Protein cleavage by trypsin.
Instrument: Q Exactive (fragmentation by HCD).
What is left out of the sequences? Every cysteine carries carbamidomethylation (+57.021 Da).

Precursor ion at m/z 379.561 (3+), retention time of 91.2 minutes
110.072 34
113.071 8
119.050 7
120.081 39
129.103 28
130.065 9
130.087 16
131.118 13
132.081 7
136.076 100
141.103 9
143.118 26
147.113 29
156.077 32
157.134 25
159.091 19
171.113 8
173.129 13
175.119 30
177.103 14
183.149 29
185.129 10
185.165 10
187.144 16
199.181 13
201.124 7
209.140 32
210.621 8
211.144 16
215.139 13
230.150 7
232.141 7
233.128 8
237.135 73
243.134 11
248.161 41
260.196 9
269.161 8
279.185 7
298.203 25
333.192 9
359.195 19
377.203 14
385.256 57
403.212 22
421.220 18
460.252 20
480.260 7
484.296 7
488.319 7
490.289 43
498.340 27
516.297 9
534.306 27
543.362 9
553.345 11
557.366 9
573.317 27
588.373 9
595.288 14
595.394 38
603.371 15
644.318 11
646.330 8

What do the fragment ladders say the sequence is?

Precursor: m/z 379.561; charge: 3+; neutral mass: 1135.661 Da.

Reading the y ions from the C-terminus, with water plus a proton (19.018) as the start:
y1 147.113: +128.095 = K
y2 248.161: +101.048 = T
y3 377.203: +129.042 = E
y4 490.289: +113.086 = L/I
y5 603.371: +113.082 = L/I
Gap between the last y ion and the whole peptide (MH+): 533.30 = a gap, left open

b-ion ladder, read starting at the N-terminus, from a single proton (1.007):
b2 237.135: +236.128 = maybe H + V; order not shown
b4 421.220: +184.085 = maybe P + S; order not shown
b5 534.306: +113.086 = L/I

So far the sequence reads <gap 236.128><gap 184.085>LLLETK, with masses in place of the unread parts. Leu and Ile weigh the same, so both are written L.

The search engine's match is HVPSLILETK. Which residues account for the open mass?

- HV: calculated 236.127, observed 236.128
- PS: calculated 184.085, observed 184.085
Calculated mass 1135.660 Da; observed 1135.661 Da.

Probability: 99%
Matched peaks: 147.11 is y1, 248.16 is y2, 377.20 is y3, 490.29 is y4, 603.37 is y5, 237.14 is b2, 421.22 is b4, 534.31 is b5, 129.10 is y1-18, 130.09 is y1-17, 230.15 is y2-18, 359.20 is y3-18, 403.21 is b4-18, 516.30 is b5-18, 209.14 is a2, 110.07 is Imm-H